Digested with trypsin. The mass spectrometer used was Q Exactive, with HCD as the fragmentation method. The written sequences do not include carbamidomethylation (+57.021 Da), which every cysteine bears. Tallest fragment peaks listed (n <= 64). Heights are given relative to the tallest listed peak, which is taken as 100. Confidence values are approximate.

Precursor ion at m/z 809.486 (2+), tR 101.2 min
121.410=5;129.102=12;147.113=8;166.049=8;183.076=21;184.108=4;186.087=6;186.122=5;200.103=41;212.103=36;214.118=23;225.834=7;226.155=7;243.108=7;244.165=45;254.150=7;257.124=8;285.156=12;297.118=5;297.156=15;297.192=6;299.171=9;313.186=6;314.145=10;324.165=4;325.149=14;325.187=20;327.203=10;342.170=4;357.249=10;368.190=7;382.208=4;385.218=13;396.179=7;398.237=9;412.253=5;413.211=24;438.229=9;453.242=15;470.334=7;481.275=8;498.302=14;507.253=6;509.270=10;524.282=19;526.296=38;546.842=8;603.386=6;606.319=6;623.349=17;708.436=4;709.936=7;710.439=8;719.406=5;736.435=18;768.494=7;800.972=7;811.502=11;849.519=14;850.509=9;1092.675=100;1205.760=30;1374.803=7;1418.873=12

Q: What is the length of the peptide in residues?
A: Peptide length = 16 residues.

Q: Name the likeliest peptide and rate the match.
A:
* AQGGVLPNIQAVLLPK [0.99]

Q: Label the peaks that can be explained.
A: {"147.113": "y1", "244.165": "y2", "357.249": "y3", "470.334": "y4", "768.494": "y7", "1092.675": "y10", "546.842": "y10^2", "1205.760": "y11", "603.386": "y11^2", "1418.873": "y14", "709.936": "y14^2", "200.103": "b2", "257.124": "b3", "314.145": "b4", "413.211": "b5", "526.296": "b6", "623.349": "b7", "1374.803": "b14", "129.102": "y1-18", "226.155": "y2-18", "183.076": "b2-17", "297.118": "b4-17", "509.270": "b6-17", "606.319": "b7-17", "385.218": "a5", "498.302": "a6", "800.972": "parent-17^2", "184.108": "internal-PN-28", "186.087": "internal-QG", "212.103": "internal-PN", "214.118": "internal-GGV", "243.108": "internal-QGG", "299.171": "internal-QAV", "313.186": "internal-IQA", "325.187": "internal-LPN", "327.203": "internal-GGVL", "412.253": "internal-IQAV", "453.242": "internal-PNIQ", "524.282": "internal-PNIQA", "710.439": "y14^2 iso1"}

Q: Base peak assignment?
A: m/z 1092.675 = y10; the last 10 residues (PNIQAVLLPK), charge 1+.

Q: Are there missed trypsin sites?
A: No site was missed.

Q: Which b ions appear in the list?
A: b2, b3, b4, b5, b6, b7 and b14.